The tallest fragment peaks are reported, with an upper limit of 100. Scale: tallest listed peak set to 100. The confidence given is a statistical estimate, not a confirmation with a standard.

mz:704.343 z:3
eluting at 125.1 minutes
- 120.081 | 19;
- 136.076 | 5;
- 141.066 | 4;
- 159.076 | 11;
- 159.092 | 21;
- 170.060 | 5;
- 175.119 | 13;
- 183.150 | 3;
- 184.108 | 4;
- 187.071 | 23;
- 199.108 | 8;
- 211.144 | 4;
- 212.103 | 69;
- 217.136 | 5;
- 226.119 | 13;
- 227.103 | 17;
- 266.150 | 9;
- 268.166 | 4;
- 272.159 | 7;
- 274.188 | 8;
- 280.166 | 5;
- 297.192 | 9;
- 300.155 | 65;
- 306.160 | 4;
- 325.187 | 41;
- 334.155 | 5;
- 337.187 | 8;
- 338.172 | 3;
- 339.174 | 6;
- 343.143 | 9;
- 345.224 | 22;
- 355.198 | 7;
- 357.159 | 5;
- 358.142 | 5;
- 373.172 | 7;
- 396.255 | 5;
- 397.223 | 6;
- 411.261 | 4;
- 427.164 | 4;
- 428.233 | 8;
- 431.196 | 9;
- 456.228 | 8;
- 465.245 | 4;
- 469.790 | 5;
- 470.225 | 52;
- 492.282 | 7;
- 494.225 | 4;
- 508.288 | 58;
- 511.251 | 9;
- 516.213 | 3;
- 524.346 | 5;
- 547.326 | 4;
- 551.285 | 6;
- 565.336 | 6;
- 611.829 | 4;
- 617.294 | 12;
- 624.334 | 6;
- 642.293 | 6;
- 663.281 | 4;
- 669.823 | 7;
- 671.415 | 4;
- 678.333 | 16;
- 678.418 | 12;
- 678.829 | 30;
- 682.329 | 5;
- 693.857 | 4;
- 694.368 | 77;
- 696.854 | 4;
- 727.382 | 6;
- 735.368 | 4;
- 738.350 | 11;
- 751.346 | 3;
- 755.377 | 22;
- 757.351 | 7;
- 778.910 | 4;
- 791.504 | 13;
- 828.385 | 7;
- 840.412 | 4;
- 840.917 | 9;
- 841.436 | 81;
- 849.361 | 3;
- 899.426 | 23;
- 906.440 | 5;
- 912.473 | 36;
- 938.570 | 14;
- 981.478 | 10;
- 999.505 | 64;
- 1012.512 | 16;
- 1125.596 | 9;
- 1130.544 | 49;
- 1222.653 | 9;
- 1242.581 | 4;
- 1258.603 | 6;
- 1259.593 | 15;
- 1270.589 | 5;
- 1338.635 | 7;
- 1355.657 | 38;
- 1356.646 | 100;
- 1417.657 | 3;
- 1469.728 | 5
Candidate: GEIMPNIPQ[+0.9840]MSAFWYAVR [high, 98%]
Matched intensity: 70%
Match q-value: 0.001
Observed mass: 2110.007 Da
Order not fixed by the main ion series: G1-E2, P5-N6
Peak identities:
120.08  imm(F)
136.08  imm(Y)
159.08  a2
159.09  imm(W)
175.12  y1
183.15  internal IP-CO
184.11  internal PN-CO
187.07  b2
199.11  internal PQ[+0.9840]-CO
211.14  internal IP
212.10  internal PN
227.10  internal PQ[+0.9840]
272.16  a3
274.19  y2
300.16  b3
306.16  internal FW-CO
325.19  internal PNI
334.16  internal FW
339.17  y5-NH3(2+)
343.14  internal MPN
345.22  y3
358.14  internal PQ[+0.9840]M
431.20  b4
456.23  internal IMPN
508.29  y4
516.21  internal PQ[+0.9840]MSA
551.29  internal PNIPQ[+0.9840]
642.29  b6
663.28  internal PQ[+0.9840]MSAF
669.82  y11-H2O(2+)
678.83  y11(2+)
694.37  y5
727.38  a7
735.37  y12(2+)
738.35  b7-NH3
755.38  b7
840.92  y14(2+)
841.44  y6
906.44  y15(2+)
912.47  y7
981.48  b9
999.51  y8
1130.54  y9
1242.58  a12
1259.59  y10
1270.59  b12
1338.64  y11-H2O
1356.65  y11
1417.66  b13
1469.73  y12

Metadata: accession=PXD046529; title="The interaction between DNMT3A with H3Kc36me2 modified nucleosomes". The sample analysed here came from Homo sapiens. Digestion enzyme: trypsin. Spectra were acquired on Orbitrap Fusion Lumos.